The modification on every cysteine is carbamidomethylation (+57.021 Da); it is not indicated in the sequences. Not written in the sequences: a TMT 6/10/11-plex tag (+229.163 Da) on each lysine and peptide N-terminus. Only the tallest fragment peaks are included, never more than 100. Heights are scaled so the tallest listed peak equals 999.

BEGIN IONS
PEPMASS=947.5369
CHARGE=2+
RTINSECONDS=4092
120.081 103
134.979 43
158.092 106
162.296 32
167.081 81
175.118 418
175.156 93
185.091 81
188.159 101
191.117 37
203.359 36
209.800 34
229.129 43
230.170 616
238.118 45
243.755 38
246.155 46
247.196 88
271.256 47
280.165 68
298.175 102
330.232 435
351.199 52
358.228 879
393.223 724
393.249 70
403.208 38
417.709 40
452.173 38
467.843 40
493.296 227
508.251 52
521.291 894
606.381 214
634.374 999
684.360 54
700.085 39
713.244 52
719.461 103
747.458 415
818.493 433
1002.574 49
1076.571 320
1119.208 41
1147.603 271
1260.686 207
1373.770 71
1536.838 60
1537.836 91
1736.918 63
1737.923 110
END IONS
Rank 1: QYLIAPSILSADFAR [99%]
Formula: C85[13C]4H141N20[15N]O24
Error: +1.6 ppm
Matched intensity: 87%
Cleavages seen: 10 of 14
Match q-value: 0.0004
Fragment annotation: 175.118 y1; 246.155 y2; 393.223 y3; 508.251 y4; 1076.571 y10; 1147.603 y11; 1260.686 y12; 1373.770 y13; 1536.838 y14; 358.228 b1; 521.291 b2; 634.374 b3; 747.458 b4; 818.493 b5; 1002.574 b7; 158.092 y1-NH3; 229.129 y2-NH3; 330.232 a1; 493.296 a2; 606.381 a3; 719.461 a4; 167.081 PS-H2O internal; 185.091 PS internal; 280.165 PSI-H2O internal; 298.175 PSI internal; 120.081 immonium F; 230.170 cleaved tag; 1537.836 y14 13C

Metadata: Proteolysis: trypsin.